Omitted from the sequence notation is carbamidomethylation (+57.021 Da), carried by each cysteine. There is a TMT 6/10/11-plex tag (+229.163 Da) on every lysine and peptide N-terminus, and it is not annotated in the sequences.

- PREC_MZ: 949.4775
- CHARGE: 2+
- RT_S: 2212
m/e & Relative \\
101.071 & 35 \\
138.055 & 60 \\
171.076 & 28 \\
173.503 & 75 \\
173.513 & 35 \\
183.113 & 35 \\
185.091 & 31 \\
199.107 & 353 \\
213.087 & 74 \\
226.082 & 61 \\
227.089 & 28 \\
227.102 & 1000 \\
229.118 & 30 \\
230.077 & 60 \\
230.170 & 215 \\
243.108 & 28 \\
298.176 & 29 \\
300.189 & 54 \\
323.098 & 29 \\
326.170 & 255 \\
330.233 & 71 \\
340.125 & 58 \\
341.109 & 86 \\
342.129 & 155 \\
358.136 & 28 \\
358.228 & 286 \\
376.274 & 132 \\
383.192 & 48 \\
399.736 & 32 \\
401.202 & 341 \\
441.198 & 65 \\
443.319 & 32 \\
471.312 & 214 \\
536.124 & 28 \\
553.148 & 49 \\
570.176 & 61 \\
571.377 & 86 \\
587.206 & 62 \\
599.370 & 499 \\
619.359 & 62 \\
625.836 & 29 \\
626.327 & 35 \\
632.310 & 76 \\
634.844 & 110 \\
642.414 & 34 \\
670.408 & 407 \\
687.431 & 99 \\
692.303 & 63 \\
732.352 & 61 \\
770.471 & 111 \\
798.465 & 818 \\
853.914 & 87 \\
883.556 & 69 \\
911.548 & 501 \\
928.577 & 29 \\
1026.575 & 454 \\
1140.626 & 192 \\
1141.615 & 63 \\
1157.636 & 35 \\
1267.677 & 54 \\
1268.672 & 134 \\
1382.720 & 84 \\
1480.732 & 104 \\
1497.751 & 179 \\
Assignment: QLQAQIDNQNDPEVG
Match confidence: 0.99
Molecular formula: C76[13C]4H129N22[15N]O30; Mass error: +1.3 ppm; Matched intensity: 80%; Bond coverage: 11 of 14; Taxon: Homo sapiens; Neutral mass: 1896.940 Da; Specificity: one end was not made by the enzyme; Order not fixed by the main ion series: P12-G15
Fragment annotation: 101.071 immonium Q; 185.091 int. DP-CO; 199.107 int. PE-CO; 213.087 int. DP; 227.102 int. PE; 229.118 int. ID; 230.077 int. DN; 230.170 whole tag; 243.108 int. NQ; 326.170 int. PEV; 330.233 a(1); 342.129 int. DPE; 358.136 int. DNQ; 358.228 b(1); 383.192 y(4)-H2O; 401.202 y(4); 441.198 int. DPEV; 443.319 a(2); 471.312 b(2); 571.377 a(3); 599.370 b(3); 642.414 a(4); 670.408 b(4); 770.471 a(5); 798.465 b(5); 883.556 a(6); 911.548 b(6); 1026.575 b(7); 1140.626 b(8); 1268.672 b(9); 1382.720 b(10); 1480.732 b(11)-NH3; 1497.751 b(11)

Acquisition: Sample source (organism): Homo sapiens. Proteolytic enzyme: trypsin. Instrument: LTQ Orbitrap; fragmentation: HCD.